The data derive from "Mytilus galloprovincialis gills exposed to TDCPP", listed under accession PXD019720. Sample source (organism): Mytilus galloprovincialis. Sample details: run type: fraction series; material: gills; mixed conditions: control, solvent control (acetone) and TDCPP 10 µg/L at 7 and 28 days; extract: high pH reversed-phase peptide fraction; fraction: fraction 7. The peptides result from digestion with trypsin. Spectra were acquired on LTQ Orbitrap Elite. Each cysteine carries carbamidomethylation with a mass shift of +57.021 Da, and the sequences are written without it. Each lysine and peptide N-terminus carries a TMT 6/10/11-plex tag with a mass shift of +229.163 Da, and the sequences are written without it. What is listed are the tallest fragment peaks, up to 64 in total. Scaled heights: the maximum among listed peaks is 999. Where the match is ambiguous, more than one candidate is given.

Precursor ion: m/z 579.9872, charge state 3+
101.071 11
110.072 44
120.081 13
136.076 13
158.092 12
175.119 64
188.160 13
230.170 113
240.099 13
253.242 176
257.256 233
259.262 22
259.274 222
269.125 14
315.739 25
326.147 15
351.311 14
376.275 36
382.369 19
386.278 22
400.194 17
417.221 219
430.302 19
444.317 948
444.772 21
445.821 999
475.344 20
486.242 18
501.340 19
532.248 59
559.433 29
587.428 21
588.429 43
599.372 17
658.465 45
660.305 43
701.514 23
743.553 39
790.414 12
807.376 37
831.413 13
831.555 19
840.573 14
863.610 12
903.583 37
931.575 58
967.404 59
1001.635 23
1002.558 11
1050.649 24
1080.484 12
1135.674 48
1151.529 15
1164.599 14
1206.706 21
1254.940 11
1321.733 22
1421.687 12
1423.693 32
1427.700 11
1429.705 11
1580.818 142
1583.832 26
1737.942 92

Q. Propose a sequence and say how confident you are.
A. KAICFGAN[+0.9840]GGQR, confident

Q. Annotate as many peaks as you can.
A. 101.071: imm(Q), 120.081: imm(F), 158.092: y1-NH3, 175.119: y1, 230.170: tag ion, 386.278: b3^2, 400.194: y4-NH3, 417.221: y4, 532.248: y5, 559.433: a1, 587.428: b1, 658.465: b2, 660.305: y7, 743.553: a3, 807.376: y8, 903.583: a4, 931.575: b4, 967.404: y9, 1080.484: y10, 1135.674: b6, 1151.529: y11, 1206.706: b7, 1321.733: b8, 1737.942: parent

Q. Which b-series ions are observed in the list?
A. b1, b2, b3, b4, b6, b7 and b8.

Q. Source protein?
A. Receptor-interacting serine/threonine-protein kinase 5 (MGAL_10B022199, A0A8B6D3Z5), residues 174 to 185.

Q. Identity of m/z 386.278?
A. m/z 386.278, ion b3^2, the first 3 residues (KAI), charge 2+.